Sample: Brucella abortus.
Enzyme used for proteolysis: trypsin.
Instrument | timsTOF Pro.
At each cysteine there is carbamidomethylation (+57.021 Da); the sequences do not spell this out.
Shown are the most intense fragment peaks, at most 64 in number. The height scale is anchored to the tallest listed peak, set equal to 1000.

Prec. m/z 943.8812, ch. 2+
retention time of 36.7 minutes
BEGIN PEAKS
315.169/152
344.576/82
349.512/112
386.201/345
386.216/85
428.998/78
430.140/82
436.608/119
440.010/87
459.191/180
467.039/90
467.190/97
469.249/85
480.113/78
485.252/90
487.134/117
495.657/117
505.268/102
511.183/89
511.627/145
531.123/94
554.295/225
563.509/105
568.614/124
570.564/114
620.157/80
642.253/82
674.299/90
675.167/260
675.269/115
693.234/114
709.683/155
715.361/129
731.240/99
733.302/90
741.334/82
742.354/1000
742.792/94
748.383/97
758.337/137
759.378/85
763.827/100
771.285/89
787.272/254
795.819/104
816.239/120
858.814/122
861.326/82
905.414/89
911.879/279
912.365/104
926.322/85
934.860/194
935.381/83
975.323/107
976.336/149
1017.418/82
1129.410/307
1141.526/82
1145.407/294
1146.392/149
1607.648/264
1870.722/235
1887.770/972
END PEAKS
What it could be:
#1 KDAAPAGMPGGM[Oxidation]GGM[Oxidation]GGMDF 0.25
#2 KDAAPAGMPGGM[Oxidation]GGMGGM[Oxidation]DF 0.20
#3 KDAAPAGM[Oxidation]PGGMGGM[Oxidation]GGMDF 0.15
#4 KDAAPAGM[Oxidation]PGGMGGMGGM[Oxidation]DF 0.15
The fragments leave the site open.
Observed mass: 1885.748 Da
Marked peaks (first sequence): 787.27 -> y8 | 1145.41 -> y12 | 315.17 -> b3 +KDA | 386.20 -> b4 +A | 554.30 -> b6 +PA | 742.35 -> b8 +GM | 861.33 -> b19 2+ | 911.88 -> precursor-CH4SO 2+ | 934.86 -> precursor-H2O 2+ | 935.38 -> precursor-NH3 2+